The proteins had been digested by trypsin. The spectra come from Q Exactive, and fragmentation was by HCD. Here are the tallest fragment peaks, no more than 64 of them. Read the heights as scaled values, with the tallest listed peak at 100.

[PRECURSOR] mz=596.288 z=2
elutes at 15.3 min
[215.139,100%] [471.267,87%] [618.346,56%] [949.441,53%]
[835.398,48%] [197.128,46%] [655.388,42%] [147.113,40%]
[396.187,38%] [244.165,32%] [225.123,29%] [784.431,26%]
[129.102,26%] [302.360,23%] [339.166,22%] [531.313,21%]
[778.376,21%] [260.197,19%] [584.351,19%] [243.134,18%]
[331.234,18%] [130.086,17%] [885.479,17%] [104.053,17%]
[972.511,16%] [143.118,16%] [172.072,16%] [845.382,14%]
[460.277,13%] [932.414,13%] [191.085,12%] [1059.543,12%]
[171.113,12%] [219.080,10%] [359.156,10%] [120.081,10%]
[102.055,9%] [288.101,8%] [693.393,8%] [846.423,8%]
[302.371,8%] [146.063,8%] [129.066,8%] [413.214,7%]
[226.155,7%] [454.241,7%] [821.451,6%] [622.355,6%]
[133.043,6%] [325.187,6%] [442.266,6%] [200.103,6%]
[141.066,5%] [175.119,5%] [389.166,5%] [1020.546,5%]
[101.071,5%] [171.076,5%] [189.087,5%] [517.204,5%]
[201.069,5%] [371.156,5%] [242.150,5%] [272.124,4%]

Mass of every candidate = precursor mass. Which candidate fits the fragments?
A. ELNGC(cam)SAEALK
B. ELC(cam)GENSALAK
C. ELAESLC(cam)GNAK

Choice A, ELNGC(cam)SAEALK. The matched b and y ions number 10 for A, 4 for B and 3 for C.

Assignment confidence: 99%
Fragment ions:
mz,ion
102.055,a1
129.102,y1-H2O
130.086,y1-NH3
133.043,Imm-C(cam)
147.113,y1
172.072,internal NG
215.139,a2
225.123,b2-H2O
243.134,b2
260.197,y2
272.124,internal AEA
331.234,y3
339.166,b3-H2O
359.156,internal SAEA
396.187,b4-H2O
442.266,y4-H2O
460.277,y4
531.313,y5
618.346,y6
778.376,y7
835.398,y8
932.414,y9-NH3
949.441,y9